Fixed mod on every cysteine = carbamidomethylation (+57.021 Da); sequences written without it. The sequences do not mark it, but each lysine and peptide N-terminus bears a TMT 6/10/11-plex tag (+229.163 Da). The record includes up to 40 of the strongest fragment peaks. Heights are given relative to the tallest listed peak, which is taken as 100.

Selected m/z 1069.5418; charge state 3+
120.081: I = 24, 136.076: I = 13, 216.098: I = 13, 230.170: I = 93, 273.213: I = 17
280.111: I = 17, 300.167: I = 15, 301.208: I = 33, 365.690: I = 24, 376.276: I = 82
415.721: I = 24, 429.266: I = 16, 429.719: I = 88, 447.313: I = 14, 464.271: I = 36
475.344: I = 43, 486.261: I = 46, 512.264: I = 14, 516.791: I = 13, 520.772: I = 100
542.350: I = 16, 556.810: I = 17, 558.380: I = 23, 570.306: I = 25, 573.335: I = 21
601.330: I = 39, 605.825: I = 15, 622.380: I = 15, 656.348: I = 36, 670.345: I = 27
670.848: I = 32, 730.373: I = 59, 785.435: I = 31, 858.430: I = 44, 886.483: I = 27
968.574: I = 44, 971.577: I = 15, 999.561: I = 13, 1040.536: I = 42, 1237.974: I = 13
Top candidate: AYHEQLS(-h2o)VAEITNACFEPANQM(ox)VK
Certainty: fairly confident
Modified residues: dehydration on S7 and oxidation on M22; Molecular formula: C135[13C]8H222N34[15N]2O43S2; Calculated monoisotopic mass: 3205.5942 Da; Precursor error: +2.9 ppm; Matched intensity: 80%; Bonds covered: 14 of 23; Neutral mass: 3205.604 Da; Order taken from the database: I11-E17, P18-Q21
Assignments: {"120.08": "imm. F", "136.08": "imm. Y", "216.10": "TN internal", "230.17": "cleaved tag", "273.21": "a(1)+", "301.21": "b(1)+", "365.69": "b(4)++", "376.28": "y(1)+", "429.72": "b(5)++", "464.27": "b(2)+", "475.34": "y(2)+", "486.26": "b(6)++", "512.26": "b(7)-NH3++", "516.79": "y(7)++", "520.77": "b(7)++", "558.38": "y(3)-CH4SO+", "570.31": "b(8)++", "573.34": "a(3)+", "601.33": "b(3)+", "605.83": "b(9)++", "622.38": "y(3)+", "670.35": "b(10)++", "670.85": "b(10)++ M+1", "730.37": "b(4)+", "858.43": "b(5)+", "968.57": "y(7)-CH4SO+", "1040.54": "b(7)+"}

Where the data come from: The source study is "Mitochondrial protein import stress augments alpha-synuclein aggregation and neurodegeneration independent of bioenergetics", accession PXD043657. Sample organism: Mus musculus. The sample: material: spinal cord, Triton X-100 insoluble fraction; extract: 0.5% Triton X-100 insoluble fraction. The protease used was trypsin. The mass spectrometer used for acquisition was Orbitrap Fusion Lumos.